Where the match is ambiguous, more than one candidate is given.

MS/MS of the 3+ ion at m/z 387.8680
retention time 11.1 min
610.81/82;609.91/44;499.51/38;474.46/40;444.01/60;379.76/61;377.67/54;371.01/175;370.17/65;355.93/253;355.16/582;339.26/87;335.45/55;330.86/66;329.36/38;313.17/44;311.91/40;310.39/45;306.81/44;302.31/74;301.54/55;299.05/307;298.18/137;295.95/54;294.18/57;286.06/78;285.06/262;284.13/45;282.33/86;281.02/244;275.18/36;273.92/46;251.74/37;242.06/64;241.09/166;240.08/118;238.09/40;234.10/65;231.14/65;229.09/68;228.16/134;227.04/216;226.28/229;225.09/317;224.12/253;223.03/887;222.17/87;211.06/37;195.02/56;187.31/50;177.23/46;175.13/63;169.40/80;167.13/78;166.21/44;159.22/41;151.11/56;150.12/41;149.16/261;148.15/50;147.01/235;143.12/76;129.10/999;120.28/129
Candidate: [Gln->pyro-Glu]-QLYGDTGVLGR (confidence 65%)
Annotation: 223.03 is y_4^2+ or b_4^2+; 225.09 is b_2; 281.02 is b_5^2+; 175.13 is y_1

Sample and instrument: This one is from Homo sapiens. Sample conditions: material: cerebrospinal fluid; time: first demyelinating attack. The proteins had been digested by trypsin. Data acquired on Orbitrap Fusion. Fragment m/z values are accurate only to about 0.5.